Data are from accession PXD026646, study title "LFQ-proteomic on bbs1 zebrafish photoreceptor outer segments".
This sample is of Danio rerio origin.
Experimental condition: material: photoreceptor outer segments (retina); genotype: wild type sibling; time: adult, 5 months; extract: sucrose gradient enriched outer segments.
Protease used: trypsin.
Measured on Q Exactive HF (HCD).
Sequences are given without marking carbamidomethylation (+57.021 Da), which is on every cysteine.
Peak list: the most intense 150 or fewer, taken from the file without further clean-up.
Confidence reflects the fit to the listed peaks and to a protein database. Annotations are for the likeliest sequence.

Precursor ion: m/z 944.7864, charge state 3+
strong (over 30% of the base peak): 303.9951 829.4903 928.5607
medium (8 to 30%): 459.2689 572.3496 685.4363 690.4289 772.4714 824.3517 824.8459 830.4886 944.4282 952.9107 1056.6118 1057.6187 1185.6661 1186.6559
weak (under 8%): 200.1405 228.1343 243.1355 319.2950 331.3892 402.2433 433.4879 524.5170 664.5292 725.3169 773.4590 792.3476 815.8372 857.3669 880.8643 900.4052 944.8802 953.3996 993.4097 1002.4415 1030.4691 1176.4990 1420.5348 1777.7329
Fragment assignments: 402.2433 y3+, 459.2689 y4+, 572.3496 y5+, 685.4363 y6+, 772.4714 y7+, 829.4903 y8+, 928.5607 y9+, 1056.6118 y10+, 1185.6661 y11+, 900.4052 b8+, 1176.4990 b10+, 824.3517 b14++, 952.9107 b16++, 1002.4415 b17++, 815.8372 b14-NH3++, 200.1405 int(NL-CO), 228.1343 int(NL), 243.1355 int(LE), 824.8459 b14++ M+1, 830.4886 y8+ M+1, 1057.6187 y10+ M+1
ID: VTNDARENEM[+15.9949]DENLEQVGSIIGNLR (confidence 0.90)
Molecular formula: C114H190N36O46S; Precursor error: +0.6 ppm; Share of listed intensity explained: 72%; Backbone bonds with an ion: 11 of 24; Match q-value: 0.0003; Organism: Danio rerio; Precursor neutral mass: 2831.337 Da